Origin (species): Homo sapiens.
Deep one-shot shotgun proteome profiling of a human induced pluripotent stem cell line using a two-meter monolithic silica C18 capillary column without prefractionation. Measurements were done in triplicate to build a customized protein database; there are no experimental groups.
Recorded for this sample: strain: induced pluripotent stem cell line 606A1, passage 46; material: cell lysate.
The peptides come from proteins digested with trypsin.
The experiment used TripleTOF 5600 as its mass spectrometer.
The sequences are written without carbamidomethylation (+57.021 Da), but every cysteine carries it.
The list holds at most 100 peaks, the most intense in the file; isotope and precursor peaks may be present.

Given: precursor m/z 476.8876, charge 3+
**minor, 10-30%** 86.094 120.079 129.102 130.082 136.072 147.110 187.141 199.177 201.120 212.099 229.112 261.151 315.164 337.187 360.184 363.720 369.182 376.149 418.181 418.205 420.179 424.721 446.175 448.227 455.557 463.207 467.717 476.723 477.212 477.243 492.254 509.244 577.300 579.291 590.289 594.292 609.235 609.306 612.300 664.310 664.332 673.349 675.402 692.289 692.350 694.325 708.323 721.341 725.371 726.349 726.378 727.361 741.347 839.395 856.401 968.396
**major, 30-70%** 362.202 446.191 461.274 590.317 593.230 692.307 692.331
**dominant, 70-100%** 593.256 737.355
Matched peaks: F immonium = 120.079; y1-18 = 129.102; y2 = 261.151; int. VTN = 315.164; y3 = 362.202; y6(2+) = 369.182; a3 = 418.181; b6(2+) = 420.179; b3 = 446.175; p-64(3+) = 455.557; y4 = 461.274; y8(2+) = 492.254; y5 = 590.317; b4 = 593.256; y6-64 = 673.349; b5 = 692.307; y6 = 737.355; b7 = 968.396
Sequence: RCEFVM(+15.99)EVTNK (confident, 99%)
Mass error: -8.9 ppm
Share of listed intensity explained: 41%
Cleavages seen: 7 of 10
Organism: Homo sapiens
Measured neutral mass: 1427.641 Da
Residues whose order the peaks leave open: R1-E3, N10-K11